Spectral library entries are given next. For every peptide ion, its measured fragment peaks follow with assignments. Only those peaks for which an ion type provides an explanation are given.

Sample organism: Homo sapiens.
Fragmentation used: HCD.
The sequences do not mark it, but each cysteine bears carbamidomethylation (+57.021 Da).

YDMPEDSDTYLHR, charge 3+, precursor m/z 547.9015
136.076	100	immonium Y
175.120	28	y_1
199.108	19	internal PE-CO
227.102	25	internal PE
251.103	32	a_2
279.097	58	b_2
295.148	4	y_2-NH3
312.177	22	y_2
342.129	17	internal PED
425.260	24	y_3
544.186	7	internal PEDSD
559.250	14	y_9-H2O++
588.323	17	y_4
607.778	7	y_10-H2O++
608.276	9	y_10-H2O++ 13C
616.779	66	y_10++
682.301	7	y_11++
689.371	23	y_5
804.403	23	y_6
891.427	9	y_7
1006.451	40	y_8
1135.498	21	y_9
1232.556	16	y_10
Probability correct: 99%

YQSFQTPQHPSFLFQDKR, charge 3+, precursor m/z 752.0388
120.080	8	immonium F
136.075	100	immonium Y
175.119	21	y_1
185.092	4	internal PS
198.124	4	internal PQ-CO
207.113	6	internal SF-CO
226.118	5	internal PQ
230.114	3	internal QT
235.108	6	internal SF
235.119	5	internal HP
275.102	12	b_2-NH3
276.134	8	internal FQ
292.128	30	b_2
303.213	48	y_2
361.151	6	b_3-H2O
379.160	8	b_3
464.216	7	internal SFQT
569.307	7	y_9++
637.837	7	y_10++
638.335	7	y_10++ 13C
693.368	11	y_5
750.390	18	y_12++
Probability correct: 99%

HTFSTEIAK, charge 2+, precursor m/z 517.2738
110.072	21	immonium H
120.082	100	immonium F
129.103	32	y_1-H2O
130.087	19	y_1-NH3
147.114	25	y_1
200.142	7	y_2-H2O
218.152	30	y_2
231.099	6	internal TE
239.118	10	b_2
281.169	3	y_5++
300.122	7	internal STE-H2O
318.132	8	internal STE
331.237	21	y_3
344.183	6	internal TEI
431.217	3	internal STEI
440.227	6	y_8-NH3++
442.269	6	y_4-H2O
460.280	12	y_4
508.268	7	prec-H2O++
561.329	24	y_5
648.360	40	y_6
703.309	2	b_6
795.433	7	y_7
896.474	8	y_8
Probability correct: 99%

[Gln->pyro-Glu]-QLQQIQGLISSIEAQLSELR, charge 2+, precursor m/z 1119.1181
101.071	9	immonium Q
175.119	12	y_1
197.129	7	a_2
214.155	5	internal LQ-CO
225.124	9	b_2
242.150	7	internal LQ
257.125	22	internal QQ
271.177	2	y_2-NH3
288.203	17	y_2
299.172	7	internal IQG
325.187	7	a_3
353.182	71	b_3
370.209	27	internal LQQ
412.256	4	internal IQGL
417.246	8	y_3
427.231	2	internal QIQG
453.246	5	a_4
463.230	2	b_4-H2O
464.214	6	b_4-NH3
481.241	100	b_4
504.278	20	y_4
566.330	19	a_5
576.315	2	b_5-H2O
577.297	3	b_5-NH3
594.325	64	b_5
617.362	17	y_5
722.384	6	b_6
728.396	2	y_6-NH3
745.421	12	y_6
762.379	7	b_7-NH3
779.405	88	b_7
816.458	27	y_7
864.497	2	a_8
875.466	2	b_8-NH3
892.489	16	b_8
927.494	2	y_8-H2O
945.501	34	y_8
1005.576	5	b_9
1058.585	16	y_9
1145.617	31	y_10
1214.638	4	y_11-H2O
1232.649	97	y_11
1327.727	2	y_12-H2O
1345.734	57	y_12
1458.817	12	y_13
1497.827	2	y_14-H2O
1498.833	2	y_14-H2O 13C
1515.840	50	y_14
1625.892	4	y_15-H2O
1626.878	11	y_15-NH3
1643.899	35	y_15
1756.986	5	y_16
Probability correct: 99%

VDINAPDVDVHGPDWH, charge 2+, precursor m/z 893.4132
156.077	26	y_1
158.093	4	internal NA-CO
186.087	12	internal NA
201.124	19	internal DI-CO
215.102	14	b_2
228.134	21	internal IN
229.118	3	internal DI
270.110	3	internal GPD
299.170	5	internal INA
328.186	5	b_3
342.156	22	y_2
414.198	16	internal DINA
427.183	5	internal PDVD
442.233	6	b_4
485.270	4	a_5
513.267	21	b_5
526.251	4	internal PDVDV
554.235	5	y_4
593.247	10	y_5-H2O
611.257	36	y_5
628.283	4	y_11-H2O++
637.282	23	y_11++
663.306	5	internal PDVDVH
672.796	10	y_12++
748.313	24	y_6
786.358	5	y_14++
847.385	19	y_7
884.402	4	prec-H2O++
884.892	4	prec-NH3++
1061.485	10	y_9
1273.558	100	y_11
1344.599	18	y_12
1458.642	12	y_13
Probability correct: 99%

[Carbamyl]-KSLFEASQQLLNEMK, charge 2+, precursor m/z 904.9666
129.102	26	y_1-H2O
130.086	9	y_1-NH3
147.113	17	y_1
201.123	13	internal SL
242.114	10	b_2-NH3
242.150	22	internal QL
259.141	21	b_2
277.118	39	internal FE
278.153	25	y_2
354.212	10	b_3-H2O
355.196	21	b_3-NH3
372.224	26	b_3
407.193	13	y_3
521.241	45	y_4
634.322	60	y_5
719.364	15	b_6
747.397	25	y_6
857.468	25	y_7-H2O
875.457	21	y_7
1090.552	75	y_9
1161.594	94	y_10
1290.622	100	y_11
1437.709	25	y_12
Probability correct: 98%